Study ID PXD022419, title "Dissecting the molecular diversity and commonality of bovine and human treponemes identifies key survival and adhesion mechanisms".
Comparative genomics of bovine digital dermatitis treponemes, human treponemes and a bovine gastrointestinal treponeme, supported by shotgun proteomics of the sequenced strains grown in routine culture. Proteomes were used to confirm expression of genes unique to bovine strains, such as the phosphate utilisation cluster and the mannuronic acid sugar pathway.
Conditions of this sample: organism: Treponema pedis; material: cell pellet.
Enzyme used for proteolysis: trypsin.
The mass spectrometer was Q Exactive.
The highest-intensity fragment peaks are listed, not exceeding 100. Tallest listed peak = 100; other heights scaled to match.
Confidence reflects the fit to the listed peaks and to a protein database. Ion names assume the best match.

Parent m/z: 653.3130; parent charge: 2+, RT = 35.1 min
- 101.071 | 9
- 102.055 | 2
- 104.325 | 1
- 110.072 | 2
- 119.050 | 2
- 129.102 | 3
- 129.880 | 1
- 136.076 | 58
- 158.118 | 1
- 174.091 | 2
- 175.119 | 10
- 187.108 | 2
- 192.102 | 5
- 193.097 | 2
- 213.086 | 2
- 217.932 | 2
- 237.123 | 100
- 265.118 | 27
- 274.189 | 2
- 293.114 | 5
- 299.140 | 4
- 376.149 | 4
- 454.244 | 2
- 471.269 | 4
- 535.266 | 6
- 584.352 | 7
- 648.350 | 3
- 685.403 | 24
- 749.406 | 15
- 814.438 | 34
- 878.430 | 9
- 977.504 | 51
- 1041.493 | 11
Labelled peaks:
175.119	y1+
274.189	y2+
535.266	y4+
648.350	y5+
749.406	y6+
878.430	y7+
1041.493	y8+
265.118	b2+
471.269	y4-CH4SO+
584.352	y5-CH4SO+
685.403	y6-CH4SO+
814.438	y7-CH4SO+
977.504	y8-CH4SO+
237.123	a2+
293.114	int. YE
102.055	imm. E
136.076	imm. Y
Rank 1: TYYETINM[Oxidation]VR, almost certain
PTMs: oxidation on M8
Formula: C57H88N14O19S
Calculated monoisotopic mass: 1304.6071 Da
Precursor mass error: +3.3 ppm
Explained intensity: 90%
Bond coverage: 7 of 9
Stretches of unproven order: T1-Y2, N7-M8